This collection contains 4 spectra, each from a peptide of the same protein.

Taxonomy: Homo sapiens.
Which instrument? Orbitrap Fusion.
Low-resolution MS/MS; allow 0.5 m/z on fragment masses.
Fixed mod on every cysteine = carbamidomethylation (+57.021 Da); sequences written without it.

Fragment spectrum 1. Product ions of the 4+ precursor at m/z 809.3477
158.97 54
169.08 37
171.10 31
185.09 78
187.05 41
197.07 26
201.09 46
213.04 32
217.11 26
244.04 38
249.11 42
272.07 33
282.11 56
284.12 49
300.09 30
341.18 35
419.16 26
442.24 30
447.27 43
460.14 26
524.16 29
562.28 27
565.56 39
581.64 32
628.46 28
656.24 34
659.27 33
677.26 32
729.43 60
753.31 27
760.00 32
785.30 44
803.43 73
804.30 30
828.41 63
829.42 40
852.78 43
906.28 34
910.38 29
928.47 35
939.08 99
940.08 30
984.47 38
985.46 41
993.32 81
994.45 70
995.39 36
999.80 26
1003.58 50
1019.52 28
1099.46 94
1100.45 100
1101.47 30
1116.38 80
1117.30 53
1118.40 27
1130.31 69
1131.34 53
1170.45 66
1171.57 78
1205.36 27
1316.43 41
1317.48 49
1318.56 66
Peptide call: PVSWADETDDLEGDVSTTWHSNDDDVYR(+10)
ID confidence: high
Fragment annotation:
| m/z | ion |
|---|---|
| 939.08 | y16++ |
| 993.32 | y8 |
| 1116.38 | b10 |
| 185.09 | y1 |
| 803.43 | y13++ |
| 1130.31 | y9 |
| 158.97 | Imm-W |
| 1131.34 | y9 isotope |
| 1117.30 | b10 isotope |
| 1003.58 | y17++ |
| 284.12 | b3 |
| 785.30 | b7 |
| 852.78 | y14++ |
| 447.27 | y3 |
| 1316.43 | y10 |
| 984.47 | y25+++ |
| 169.08 | a2 |
| 906.28 | y7 |
| 656.24 | b6 |
| 677.26 | y5 |
| 910.38 | y15++ |
| 562.28 | y4 |
| 197.07 | b2 |

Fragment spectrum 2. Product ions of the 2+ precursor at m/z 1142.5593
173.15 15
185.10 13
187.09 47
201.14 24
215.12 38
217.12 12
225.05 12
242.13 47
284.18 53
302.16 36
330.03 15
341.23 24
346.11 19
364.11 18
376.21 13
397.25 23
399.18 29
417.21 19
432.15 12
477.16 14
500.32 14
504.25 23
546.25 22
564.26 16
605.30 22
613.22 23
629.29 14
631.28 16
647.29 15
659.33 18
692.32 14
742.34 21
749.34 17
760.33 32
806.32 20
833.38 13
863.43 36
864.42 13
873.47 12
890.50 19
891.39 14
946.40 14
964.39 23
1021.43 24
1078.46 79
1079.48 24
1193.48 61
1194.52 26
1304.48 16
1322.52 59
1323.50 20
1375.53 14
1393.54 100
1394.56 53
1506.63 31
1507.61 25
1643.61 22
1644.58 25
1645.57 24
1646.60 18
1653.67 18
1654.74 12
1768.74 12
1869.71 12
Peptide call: TISLTDFLAEDGGTGGGSTYVSK(+8)
ID confidence: high
Fragment annotation:
| m/z | ion |
|---|---|
| 1393.54 | y15 |
| 1078.46 | y12 |
| 1193.48 | y13 |
| 1322.52 | y14 |
| 284.18 | b3-H2O |
| 1394.56 | y15 isotope |
| 187.09 | a2 |
| 242.13 | y2 |
| 215.12 | b2 |
| 302.16 | b3 |
| 863.43 | y9 |
| 760.33 | b7-H2O |
| 1506.63 | y16 |
| 1194.52 | y13 isotope |
| 1507.61 | y16 isotope |
| 341.23 | y3 |
| 1021.43 | y11 |
| 1079.48 | y12 isotope |
| 964.39 | y10 |
| 504.25 | y4 |
| 397.25 | b4-H2O |
| 613.22 | b6-H2O |
| 605.30 | y5 |
| 806.32 | y8 |
| 1323.50 | y14 isotope |
| 1653.67 | y17 |
| 749.34 | y7 |
| 631.28 | b6 |
| 1304.48 | y14-H2O |
| 946.40 | y10-H2O |
| 692.32 | y6 |
| 1375.53 | y15-H2O |
| 891.39 | b8 |
| 864.42 | y9 isotope |
| 1768.74 | y18 |
| 1869.71 | y19 |
| 1654.74 | y17 isotope |
| 225.05 | y2-NH3 |
| 873.47 | b8-H2O |

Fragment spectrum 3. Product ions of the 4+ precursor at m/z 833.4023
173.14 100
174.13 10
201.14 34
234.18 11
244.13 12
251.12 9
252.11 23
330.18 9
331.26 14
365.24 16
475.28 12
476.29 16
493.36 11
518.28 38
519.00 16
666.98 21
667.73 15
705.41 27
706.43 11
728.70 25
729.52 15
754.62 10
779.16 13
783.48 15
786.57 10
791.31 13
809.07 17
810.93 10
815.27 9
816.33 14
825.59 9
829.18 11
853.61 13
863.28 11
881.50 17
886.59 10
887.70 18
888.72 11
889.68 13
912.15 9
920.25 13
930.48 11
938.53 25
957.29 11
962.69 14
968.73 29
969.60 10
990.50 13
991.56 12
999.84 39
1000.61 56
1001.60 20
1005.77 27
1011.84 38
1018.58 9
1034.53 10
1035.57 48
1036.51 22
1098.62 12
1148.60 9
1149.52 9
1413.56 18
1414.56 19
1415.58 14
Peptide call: SLENETLNK(+8)EEDCHS(ph)PTSK(+8)PPK(+8)PDQPLK(+8)
ID confidence: fairly high
Fragment annotation:
| m/z | ion |
|---|---|
| 173.14 | a2 |
| 1035.57 | y9 |
| 518.28 | y9++ |
| 1011.84 | y26-H3PO4+++ |
| 201.14 | b2 |
| 705.41 | y6 |
| 938.53 | y8 |
| 1036.51 | y9 isotope |
| 809.07 | precursor-H3PO4++++ |
| 365.24 | y3 |
| 476.29 | y4-NH3 |
| 475.28 | y4-H2O |
| 1098.62 | y19-H3PO4++ |
| 706.43 | y6 isotope |
| 829.18 | precursor-H2O++++ |
| 493.36 | y4 |
| 886.59 | y22+++ |
| 810.93 | y20+++ |
| 1018.58 | y17++ or y9-NH3 |
| 251.12 | y2-NH3 |
| 1149.52 | b10-NH3 |
| 1148.60 | b19++ or b10-H2O |
| 912.15 | y16-H3PO4++ |
| 330.18 | b3 |

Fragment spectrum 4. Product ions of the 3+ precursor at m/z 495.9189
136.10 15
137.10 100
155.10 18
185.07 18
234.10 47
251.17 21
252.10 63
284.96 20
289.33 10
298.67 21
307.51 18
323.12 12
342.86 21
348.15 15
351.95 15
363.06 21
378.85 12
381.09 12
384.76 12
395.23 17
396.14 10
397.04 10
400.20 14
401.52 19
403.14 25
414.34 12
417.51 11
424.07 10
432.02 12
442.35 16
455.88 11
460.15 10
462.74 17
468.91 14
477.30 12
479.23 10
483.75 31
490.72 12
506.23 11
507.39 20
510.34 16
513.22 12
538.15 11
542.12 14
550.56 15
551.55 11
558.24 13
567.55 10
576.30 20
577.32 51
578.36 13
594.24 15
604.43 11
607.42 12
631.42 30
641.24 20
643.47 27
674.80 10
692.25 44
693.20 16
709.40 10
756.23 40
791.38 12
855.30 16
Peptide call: K(+8)DENK(+8)VDGM(ox)NAPK(+8)
ID confidence: high
Fragment annotation:
| m/z | ion |
|---|---|
| 137.10 | y1-H2O |
| 252.10 | y2 or b2 |
| 234.10 | y2-H2O or b2-H2O |
| 756.23 | y7 |
| 631.42 | b5 |
| 641.24 | y6 |
| 155.10 | y1 |
| 855.30 | y8 |
| 323.12 | y3 |
| 378.85 | y7++ |
| 381.09 | b3 |

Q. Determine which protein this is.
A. Eukaryotic translation initiation factor 4B (EIF4B, P23588).

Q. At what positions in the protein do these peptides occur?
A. TISLTDFLAEDGGTGGGSTYVSK (14-36), PVSWADETDDLEGDVSTTWHSNDDDVYR (37-64), SLENETLNKEEDCHSPTSKPPKPDQPLK (445-472), KDENKVDGMNAPK (525-537).

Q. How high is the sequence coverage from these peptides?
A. 15% (92 of 611 residues).